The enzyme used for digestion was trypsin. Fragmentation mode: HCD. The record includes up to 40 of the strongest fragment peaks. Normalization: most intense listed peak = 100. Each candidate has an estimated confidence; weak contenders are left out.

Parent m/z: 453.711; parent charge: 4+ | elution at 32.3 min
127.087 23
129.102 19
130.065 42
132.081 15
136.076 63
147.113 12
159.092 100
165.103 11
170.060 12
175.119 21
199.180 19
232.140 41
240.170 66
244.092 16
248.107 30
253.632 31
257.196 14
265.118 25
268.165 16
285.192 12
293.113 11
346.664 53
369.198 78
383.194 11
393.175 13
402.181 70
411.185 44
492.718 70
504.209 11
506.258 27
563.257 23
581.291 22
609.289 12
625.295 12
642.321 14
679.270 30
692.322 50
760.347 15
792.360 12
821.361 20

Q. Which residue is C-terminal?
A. Residue: arginine (R).

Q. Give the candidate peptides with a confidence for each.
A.
1. (carb)-KIDQNWYEGEHHGR (0.99)

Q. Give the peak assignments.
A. 175.119 = y1 +R; 232.140 = y2 +G; 369.198 = y3 +H; 506.258 = y4 +H; 253.632 = y4(2+); 692.322 = y6 +GE; 346.664 = y6(2+); 821.361 = y7 +E; 411.185 = y7(2+); 492.718 = y8(2+) +Y; 285.192 = b2 +(carb)-KI; 642.321 = b5 +DQN; 402.181 = y7-H2O(2+); 268.165 = b2-NH3; 383.194 = b3-NH3; 625.295 = b5-NH3; 257.196 = a2; 244.092 = DQ internal; 265.118 = YE-CO internal; 293.113 = YE internal; 136.076 = imm(Y); 159.092 = imm(W)

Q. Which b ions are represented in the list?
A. b2 and b5.

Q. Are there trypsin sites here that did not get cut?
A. 1 left uncut: after K1.